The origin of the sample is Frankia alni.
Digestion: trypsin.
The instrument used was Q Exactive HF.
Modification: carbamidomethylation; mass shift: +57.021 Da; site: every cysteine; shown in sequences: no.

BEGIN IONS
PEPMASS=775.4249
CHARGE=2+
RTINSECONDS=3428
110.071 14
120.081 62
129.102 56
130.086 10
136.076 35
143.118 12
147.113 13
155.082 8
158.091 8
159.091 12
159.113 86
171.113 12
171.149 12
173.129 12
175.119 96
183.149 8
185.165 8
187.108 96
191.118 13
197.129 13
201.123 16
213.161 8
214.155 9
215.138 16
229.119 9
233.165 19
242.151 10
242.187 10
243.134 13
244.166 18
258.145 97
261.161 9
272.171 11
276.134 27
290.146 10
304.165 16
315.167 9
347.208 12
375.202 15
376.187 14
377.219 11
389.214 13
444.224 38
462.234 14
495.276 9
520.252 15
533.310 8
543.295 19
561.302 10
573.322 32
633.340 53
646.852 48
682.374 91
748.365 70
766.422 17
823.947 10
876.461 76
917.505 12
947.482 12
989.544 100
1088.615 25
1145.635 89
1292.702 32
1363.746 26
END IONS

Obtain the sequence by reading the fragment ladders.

In neutral form, the 2+ precursor at m/z 775.4249 has a mass of 1548.835 Da.

y ladder, read from the C-terminal end, beginning with water plus a proton (19.018):
y1 175.119: +156.101 = R
y2 290.146: +115.027 = D
y3 389.214: +99.068 = V
y4 520.252: +131.038 = M
y5 633.340: +113.088 = L/I
y6 748.365: +115.025 = D
y7 876.461: +128.096 = K
y8 989.544: +113.083 = L/I
y9 1088.615: +99.071 = V
y10 1145.635: +57.020 = G
y11 1292.702: +147.067 = F
y12 1363.746: +71.044 = A
What remains between the final y ion and the whole peptide (MH+)? 186.10 = tentatively W, or S + V, order unknown

Reading from the N-terminal end, the b series starts at a proton (1.007):
b2 187.108: +186.101 = tentatively S + V, order unknown
b3 258.145: +71.037 = A
b5 462.234: +204.089 = tentatively F + G, order unknown
b6 561.302: +99.068 = V
b? 917.505: +356.203 = a gap (residues unknown)

These singly charged ions give only part of the sequence: <gap 186.101>AFGVLKDLMVDR. Read L as L or I.

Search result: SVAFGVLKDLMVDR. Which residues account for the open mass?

186.101: SV, 186.100 by calculation
The whole peptide comes to 1548.833 Da, against 1548.835 measured.

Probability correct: 0.99
Marked peaks:
imm. F 120.08
int(VA-CO) 143.12
y1-NH3 158.09
a2 159.11
int(VA) 171.11
y1 175.12
int(VL-CO) 185.17
b2 187.11
int(DL-CO) 201.12
int(VL) 213.16
int(DL) 229.12
int(LK) 242.19
b3 258.15
int(AFG) 276.13
y2 290.15
int(FGV) 304.17
int(VAFG) 375.20
y3 389.21
b5-H2O 444.22
b5 462.23
y8^2+ 495.28
y4 520.25
a6 533.31
b6-H2O 543.30
b6 561.30
y10^2+ 573.32
y5 633.34
y11^2+ 646.85
y12^2+ 682.37
y6 748.37
prec-H2O^2+ 766.42
y7 876.46
b9 917.51
y8 989.54
y9 1088.62
y10 1145.64
y11 1292.70
y12 1363.75